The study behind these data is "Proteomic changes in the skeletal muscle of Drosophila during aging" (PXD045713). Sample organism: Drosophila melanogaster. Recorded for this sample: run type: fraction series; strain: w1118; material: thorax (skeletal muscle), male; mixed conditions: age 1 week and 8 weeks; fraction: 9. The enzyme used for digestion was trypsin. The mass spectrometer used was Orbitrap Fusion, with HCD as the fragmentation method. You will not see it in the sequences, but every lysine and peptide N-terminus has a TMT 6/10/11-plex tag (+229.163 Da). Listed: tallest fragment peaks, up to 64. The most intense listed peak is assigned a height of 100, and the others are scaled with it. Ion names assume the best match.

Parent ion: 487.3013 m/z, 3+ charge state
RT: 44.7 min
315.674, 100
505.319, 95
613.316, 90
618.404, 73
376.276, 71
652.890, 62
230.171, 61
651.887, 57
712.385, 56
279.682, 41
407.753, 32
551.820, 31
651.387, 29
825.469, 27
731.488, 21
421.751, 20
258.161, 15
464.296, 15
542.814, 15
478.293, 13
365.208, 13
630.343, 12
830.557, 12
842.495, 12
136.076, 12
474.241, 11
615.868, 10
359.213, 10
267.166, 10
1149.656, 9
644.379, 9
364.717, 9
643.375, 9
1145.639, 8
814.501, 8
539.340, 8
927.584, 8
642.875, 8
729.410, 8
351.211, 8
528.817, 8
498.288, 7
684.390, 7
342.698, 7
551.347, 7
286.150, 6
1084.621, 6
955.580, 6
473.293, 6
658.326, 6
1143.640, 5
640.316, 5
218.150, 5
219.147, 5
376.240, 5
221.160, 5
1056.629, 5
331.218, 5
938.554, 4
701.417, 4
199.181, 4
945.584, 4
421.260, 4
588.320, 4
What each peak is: y1+ +K (376.276) | y2+ +E (505.319) | y3+ +L (618.404) | y4+ +L (731.488) | y5+ +V (830.557) | y6+ +D (945.584) | y6++ (473.293) | y7++ +R (551.347) | b1+ +E (359.213) | b2++ +R (258.161) | b3+ +D (630.343) | b3++ (315.674) | b4+ +V (729.410) | b4++ (365.208) | b5+ +L (842.495) | b5++ (421.751) | b6+ +L (955.580) | b6++ (478.293) | b7+ +E (1084.621) | b7++ (542.814) | b2-NH3+ (498.288) | b3-NH3+ (613.316) | b4-NH3+ (712.385) | b5-NH3+ (825.469) | b6-NH3+ (938.554) | a1+ (331.218) | a4+ (701.417) | a5+ (814.501) | a6+ (927.584) | a7+ (1056.629) | whole tag (230.171)
ID: ERDVLLEK [high, 99%]
Elemental formula: C59[13C]8H116N14[15N]2O19
Theoretical neutral mass: 1458.8812 Da
Precursor error: +0.6 ppm
Share of listed intensity explained: 64%
Backbone bonds with an ion: 7 of 7
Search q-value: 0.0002
Precursor neutral mass: 1458.882 Da
Residues the ladder does not order: none